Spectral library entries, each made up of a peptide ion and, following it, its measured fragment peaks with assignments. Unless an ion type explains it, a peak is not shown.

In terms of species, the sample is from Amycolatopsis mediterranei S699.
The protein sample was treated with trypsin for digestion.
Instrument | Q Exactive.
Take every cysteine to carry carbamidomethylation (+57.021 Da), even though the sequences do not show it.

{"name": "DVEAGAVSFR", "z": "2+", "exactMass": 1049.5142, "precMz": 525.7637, "mass": [84.044,88.040,102.055,158.092,173.091,175.119,187.107,201.087,215.102,322.187,344.144,392.192,409.218,508.289,636.343,707.382,836.422], "ab": [45,30,94,42,38,131,999,28,349,31,104,27,139,110,206,176,112], "label": ["Imm-E-H2O","a1","Imm-E","y1-NH3","internal EA-CO","y1","a2","internal EA","b2","y2","b3","y3-NH3","y3","y4","y6","y7","y8"]}
Confidence in the match: 0.99

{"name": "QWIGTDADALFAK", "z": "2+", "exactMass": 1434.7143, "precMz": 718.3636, "mass": [120.081,129.102,147.112,159.091,218.150,219.111,287.149,297.134,298.117,315.143,365.218,410.217,411.206,428.232,478.301,549.337,683.320,709.350,735.405,850.423,869.374,940.409,951.473,1008.498,1053.496,1054.498,1121.582], "ab": [416,229,243,95,305,81,763,636,93,422,496,121,85,84,84,255,85,335,262,252,89,197,201,999,83,179,460], "label": ["Imm-F","y1-H2O","y1","Imm-W","y2","internal FA","a2","b2-H2O","b2-NH3","b2","y3","b3-H2O","b3-NH3","b3","y4","y5","b6-H2O","precursor-H2O^2","y7","y8","b8-H2O","b9-H2O","y9","y10","b10-H2O","b10-NH3","y11"]}
Confidence in the match: 0.99